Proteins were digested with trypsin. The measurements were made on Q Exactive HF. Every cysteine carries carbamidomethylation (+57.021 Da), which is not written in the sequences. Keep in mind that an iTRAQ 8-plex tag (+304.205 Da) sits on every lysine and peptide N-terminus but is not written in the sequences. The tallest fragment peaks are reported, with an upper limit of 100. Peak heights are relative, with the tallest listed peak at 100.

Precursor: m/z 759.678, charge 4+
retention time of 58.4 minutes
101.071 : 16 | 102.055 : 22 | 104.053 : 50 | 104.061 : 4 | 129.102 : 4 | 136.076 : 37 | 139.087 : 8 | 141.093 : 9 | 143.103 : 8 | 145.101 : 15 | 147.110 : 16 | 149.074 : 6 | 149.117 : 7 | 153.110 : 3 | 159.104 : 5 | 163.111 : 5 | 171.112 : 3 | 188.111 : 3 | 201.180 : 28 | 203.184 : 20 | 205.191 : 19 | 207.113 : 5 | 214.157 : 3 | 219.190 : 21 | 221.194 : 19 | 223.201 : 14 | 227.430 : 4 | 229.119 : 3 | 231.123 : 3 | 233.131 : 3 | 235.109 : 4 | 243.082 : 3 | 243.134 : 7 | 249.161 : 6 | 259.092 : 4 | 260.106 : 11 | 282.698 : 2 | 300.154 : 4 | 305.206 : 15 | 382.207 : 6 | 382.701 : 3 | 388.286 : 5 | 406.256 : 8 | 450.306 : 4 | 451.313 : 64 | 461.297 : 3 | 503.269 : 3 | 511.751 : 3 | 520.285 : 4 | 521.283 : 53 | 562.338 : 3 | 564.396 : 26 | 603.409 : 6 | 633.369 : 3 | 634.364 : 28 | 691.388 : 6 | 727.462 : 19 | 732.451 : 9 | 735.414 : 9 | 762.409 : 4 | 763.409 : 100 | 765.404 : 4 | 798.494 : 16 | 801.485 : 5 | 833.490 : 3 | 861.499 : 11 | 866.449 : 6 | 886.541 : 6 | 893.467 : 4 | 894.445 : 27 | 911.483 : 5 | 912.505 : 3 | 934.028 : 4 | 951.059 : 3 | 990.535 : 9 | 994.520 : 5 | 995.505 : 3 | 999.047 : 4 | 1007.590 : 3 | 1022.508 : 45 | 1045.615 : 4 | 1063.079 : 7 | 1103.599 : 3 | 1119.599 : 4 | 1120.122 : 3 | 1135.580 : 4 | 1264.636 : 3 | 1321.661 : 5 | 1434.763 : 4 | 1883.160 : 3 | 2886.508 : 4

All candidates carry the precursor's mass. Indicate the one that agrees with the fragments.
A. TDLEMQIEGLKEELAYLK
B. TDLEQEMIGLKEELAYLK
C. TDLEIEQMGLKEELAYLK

Choice A, TDLEMQIEGLKEELAYLK. Matched fragment ions of the b and y series: 21 for A, 16 for B and 16 for C.

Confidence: 0.99
Labelled peaks:
101.07	Q immonium
102.06	E immonium
104.05	M immonium
136.08	Y immonium
171.11	GL internal
243.13	LE internal
259.09	EE internal
260.11	MQ internal
282.70	y2^2
300.15	IEG internal
406.26	b1
451.31	y1
503.27	b2-H2O
521.28	b2
564.40	y2
603.41	GLK internal
634.36	b3
691.39	KEE internal
727.46	y3
732.45	EGLK internal
735.41	a4
763.41	b4
798.49	y4
801.49	y8^2
866.45	a5
886.54	y10^2
894.45	b5
934.03	b11^2
951.06	y11^2
1007.59	y12^2
1022.51	b6
1063.08	b13^2
1119.60	b14^2
1135.58	b7
1264.64	b8
1321.66	b9
1434.76	b10